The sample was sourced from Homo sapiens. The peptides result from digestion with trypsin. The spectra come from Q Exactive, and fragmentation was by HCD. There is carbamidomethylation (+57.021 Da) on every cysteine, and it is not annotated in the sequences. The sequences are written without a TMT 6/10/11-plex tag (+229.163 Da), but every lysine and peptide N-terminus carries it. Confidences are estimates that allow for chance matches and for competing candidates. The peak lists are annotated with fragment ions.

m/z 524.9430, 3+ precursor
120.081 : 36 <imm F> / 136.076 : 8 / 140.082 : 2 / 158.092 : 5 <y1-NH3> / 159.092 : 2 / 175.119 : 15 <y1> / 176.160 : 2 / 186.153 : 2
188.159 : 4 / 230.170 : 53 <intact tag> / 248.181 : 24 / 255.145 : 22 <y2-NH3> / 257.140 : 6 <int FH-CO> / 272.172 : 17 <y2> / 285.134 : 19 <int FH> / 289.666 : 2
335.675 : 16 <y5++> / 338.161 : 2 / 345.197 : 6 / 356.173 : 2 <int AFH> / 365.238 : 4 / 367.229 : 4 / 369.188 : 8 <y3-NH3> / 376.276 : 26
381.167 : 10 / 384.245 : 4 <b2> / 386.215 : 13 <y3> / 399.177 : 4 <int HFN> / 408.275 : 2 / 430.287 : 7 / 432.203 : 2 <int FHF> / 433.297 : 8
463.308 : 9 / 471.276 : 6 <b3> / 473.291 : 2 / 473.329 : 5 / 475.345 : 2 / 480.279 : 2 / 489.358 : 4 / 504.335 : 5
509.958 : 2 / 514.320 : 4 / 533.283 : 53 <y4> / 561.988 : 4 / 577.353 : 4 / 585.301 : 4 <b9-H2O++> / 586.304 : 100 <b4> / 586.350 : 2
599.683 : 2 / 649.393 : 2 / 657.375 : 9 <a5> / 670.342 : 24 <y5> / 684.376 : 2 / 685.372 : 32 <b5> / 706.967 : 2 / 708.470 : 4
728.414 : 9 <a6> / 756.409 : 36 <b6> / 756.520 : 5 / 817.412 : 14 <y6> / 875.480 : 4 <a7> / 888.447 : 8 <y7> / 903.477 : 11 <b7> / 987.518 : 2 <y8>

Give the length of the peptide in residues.
Number of residues: 12.

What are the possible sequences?
#1 PGSDVAFHFNPR, near certain, 99%

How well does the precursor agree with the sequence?
The theoretical m/z is 524.9422, which gives an error of +1.5 ppm.